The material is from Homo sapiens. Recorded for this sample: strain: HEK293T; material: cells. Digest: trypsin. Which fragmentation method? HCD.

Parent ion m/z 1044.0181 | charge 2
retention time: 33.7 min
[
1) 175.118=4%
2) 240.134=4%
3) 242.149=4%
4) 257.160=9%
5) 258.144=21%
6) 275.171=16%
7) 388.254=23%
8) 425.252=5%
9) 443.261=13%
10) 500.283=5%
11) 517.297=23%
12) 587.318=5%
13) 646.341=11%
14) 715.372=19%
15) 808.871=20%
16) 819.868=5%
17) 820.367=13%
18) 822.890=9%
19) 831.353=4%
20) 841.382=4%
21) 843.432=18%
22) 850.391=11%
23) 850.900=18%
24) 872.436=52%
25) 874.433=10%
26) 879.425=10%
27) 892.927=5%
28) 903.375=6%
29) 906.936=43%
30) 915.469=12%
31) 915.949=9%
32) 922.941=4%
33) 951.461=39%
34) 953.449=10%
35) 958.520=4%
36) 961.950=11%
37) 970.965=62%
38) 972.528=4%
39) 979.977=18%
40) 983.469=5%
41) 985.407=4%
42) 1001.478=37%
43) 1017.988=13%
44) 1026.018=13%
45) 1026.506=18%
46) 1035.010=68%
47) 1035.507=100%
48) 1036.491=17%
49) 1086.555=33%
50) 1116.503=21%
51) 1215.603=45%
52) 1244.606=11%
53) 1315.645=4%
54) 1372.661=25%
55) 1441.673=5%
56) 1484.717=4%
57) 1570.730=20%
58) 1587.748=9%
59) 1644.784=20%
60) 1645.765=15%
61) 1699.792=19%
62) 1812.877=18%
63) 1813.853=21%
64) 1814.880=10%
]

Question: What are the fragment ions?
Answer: y2 = 275.171, y3 = 388.254, y4 = 517.297, y5 = 646.341, y7 = 872.436, y8 = 1001.478, y9 = 1116.503, y10 = 1244.606, y11 = 1315.645, y12 = 1372.661, y14 = 1587.748, y15 = 1644.784, y15^2 = 822.890, y16^2 = 879.425, y17^2 = 922.941, y18^2 = 951.461, b5 = 443.261, b6 = 500.283, b7 = 587.318, b8 = 715.372, b10 = 843.432, b12 = 1086.555, b13 = 1215.603, b15 = 1441.673, b16 = 1570.730, b17 = 1699.792, b17^2 = 850.391, b18 = 1812.877, b18^2 = 906.936, b19^2 = 970.965, y2-H2O = 257.160, y2-NH3 = 258.144, y8-H2O = 983.469, b5-H2O = 425.252, b17-H2O^2 = 841.382, b19-H2O^2 = 961.950, p-H2O^2 = 1035.010, p-NH3^2 = 1035.507, int. LQ = 242.149

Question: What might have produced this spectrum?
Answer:
  GKGSLGSQGAKDEPEEELQK 0.99

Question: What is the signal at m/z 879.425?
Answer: m/z 879.425 corresponds to y16^2, i.e. the last 16 residues (LGSQGAKDEPEEELQK), charge 2+.

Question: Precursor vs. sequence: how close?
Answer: Theoretical m/z 1044.0162; mass error +1.8 ppm.

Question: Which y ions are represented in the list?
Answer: y2, y3, y4, y5, y7, y8, y9, y10, y11, y12, y14, y15, y16, y17 and y18.

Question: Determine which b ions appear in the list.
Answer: b5, b6, b7, b8, b10, b12, b13, b15, b16, b17, b18 and b19.